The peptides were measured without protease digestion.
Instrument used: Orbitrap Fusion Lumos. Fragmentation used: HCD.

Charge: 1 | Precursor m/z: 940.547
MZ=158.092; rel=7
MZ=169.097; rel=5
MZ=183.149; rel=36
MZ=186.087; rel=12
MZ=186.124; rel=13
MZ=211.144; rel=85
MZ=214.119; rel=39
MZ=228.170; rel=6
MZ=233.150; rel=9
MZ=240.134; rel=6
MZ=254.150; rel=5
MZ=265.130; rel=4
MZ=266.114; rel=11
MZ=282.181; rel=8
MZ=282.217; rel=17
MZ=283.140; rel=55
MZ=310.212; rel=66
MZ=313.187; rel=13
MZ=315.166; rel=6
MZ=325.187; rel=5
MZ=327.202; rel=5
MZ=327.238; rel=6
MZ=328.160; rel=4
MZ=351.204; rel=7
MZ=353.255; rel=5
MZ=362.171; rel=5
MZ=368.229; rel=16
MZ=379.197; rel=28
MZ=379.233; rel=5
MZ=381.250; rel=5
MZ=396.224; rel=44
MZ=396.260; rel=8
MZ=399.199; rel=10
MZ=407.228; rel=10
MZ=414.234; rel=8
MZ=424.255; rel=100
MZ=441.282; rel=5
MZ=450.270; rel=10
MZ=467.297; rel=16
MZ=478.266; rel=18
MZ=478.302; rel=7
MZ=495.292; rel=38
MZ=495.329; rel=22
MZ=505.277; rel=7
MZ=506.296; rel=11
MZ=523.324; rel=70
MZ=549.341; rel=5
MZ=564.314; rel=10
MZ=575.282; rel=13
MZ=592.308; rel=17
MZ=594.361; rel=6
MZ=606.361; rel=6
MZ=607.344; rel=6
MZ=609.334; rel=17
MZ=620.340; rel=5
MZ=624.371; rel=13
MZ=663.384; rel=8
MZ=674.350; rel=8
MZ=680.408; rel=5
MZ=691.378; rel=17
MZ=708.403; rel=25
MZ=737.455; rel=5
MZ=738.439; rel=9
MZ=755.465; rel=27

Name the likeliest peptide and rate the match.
{"NAPLVNVTL": "99%"}

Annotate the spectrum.
a2 158.092
b2 186.087
y2 233.150
int APL 282.181
b3 283.140
int PLV 310.212
int VNV 313.187
int NVT 315.166
int LVN 327.202
a4 368.229
b4-NH3 379.197
int APLV 381.250
b4 396.224
int VNVT 414.234
int PLVN 424.255
a5 467.297
b5-NH3 478.266
b5 495.292
int PLVNV 523.324
b6-NH3 592.308
b6 609.334
int PLVNVT 624.371
a7 680.408
b7-NH3 691.378
b7 708.403
y7-H2O 737.455
y7-NH3 738.439
y7 755.465

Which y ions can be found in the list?
y2 and y7.

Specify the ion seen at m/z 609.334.
m/z 609.334: b6, the first 6 residues (NAPLVN), charge 1+.

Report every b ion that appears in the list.
b2, b3, b4, b5, b6 and b7.